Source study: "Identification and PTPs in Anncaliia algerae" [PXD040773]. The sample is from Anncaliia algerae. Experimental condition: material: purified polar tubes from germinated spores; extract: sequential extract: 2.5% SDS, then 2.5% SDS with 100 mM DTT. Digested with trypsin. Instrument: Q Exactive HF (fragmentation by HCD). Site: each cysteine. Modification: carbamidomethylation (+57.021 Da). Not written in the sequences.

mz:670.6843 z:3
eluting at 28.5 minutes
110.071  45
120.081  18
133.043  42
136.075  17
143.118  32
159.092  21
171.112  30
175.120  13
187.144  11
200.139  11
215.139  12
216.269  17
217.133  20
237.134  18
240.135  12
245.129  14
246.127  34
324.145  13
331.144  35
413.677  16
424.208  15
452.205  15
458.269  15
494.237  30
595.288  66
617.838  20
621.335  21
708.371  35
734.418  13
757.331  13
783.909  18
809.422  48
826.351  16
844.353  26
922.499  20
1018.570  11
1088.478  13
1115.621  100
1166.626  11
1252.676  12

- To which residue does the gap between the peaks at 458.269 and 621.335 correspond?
  The distance between the peaks is 163.066, which fits the residue mass of tyrosine (Y), 163.063.

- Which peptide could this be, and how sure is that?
  * VACIGAWHPANVLYSVPR 0.99

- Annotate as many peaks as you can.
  {"175.120": "y1", "458.269": "y4", "621.335": "y5", "734.418": "y6", "1018.570": "y9", "1115.621": "y10", "1252.676": "y11", "783.909": "y14^2", "171.112": "b2", "331.144": "b3", "617.838": "y11-H2O^2", "143.118": "a2", "324.145": "internal WH", "452.205": "internal GAWH", "110.071": "immonium H", "133.043": "immonium C(cam)", "136.075": "immonium Y", "159.092": "immonium W"}

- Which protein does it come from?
  60S ribosomal protein L3 (H312_03065, A0A059EXY0), residues 247 to 264.